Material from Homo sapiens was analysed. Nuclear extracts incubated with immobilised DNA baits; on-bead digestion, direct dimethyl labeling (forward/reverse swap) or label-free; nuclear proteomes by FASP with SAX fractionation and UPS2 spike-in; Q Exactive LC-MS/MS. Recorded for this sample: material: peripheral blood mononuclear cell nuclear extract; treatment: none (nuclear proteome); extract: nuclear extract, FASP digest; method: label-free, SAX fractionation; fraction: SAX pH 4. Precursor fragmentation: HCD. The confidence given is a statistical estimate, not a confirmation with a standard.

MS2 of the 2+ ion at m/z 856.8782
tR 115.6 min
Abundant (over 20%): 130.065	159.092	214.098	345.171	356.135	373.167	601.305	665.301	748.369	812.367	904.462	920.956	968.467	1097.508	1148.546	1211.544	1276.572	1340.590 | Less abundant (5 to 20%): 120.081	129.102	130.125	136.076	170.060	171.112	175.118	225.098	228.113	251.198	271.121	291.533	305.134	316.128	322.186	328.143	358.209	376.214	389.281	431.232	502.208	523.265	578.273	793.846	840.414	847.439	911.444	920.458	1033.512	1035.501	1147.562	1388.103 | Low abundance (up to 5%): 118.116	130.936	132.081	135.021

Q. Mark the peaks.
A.
175.118	y1
431.232	y3
578.273	y4
665.301	y5
812.367	y6
911.444	y7
968.467	y8
1097.508	y9
1211.544	y10
1340.590	y11
373.167	b2
502.208	b3
601.305	y5-CH4SO
748.369	y6-CH4SO
847.439	y7-CH4SO
904.462	y8-CH4SO
1033.512	y9-CH4SO
345.171	a2
316.128	internal WE
120.081	Imm-F
159.092	Imm-W

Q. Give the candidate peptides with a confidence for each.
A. WWENEGVFSM[Oxidation]QQR
Chance of being right: 99%
Other candidates: none close

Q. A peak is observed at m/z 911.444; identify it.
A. The peak at m/z 911.444 is the ion y7, which here means the last 7 residues (VFSMQQR), charge 1+.

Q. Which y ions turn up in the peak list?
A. y1, y3, y4, y5, y6, y7, y8, y9, y10 and y11.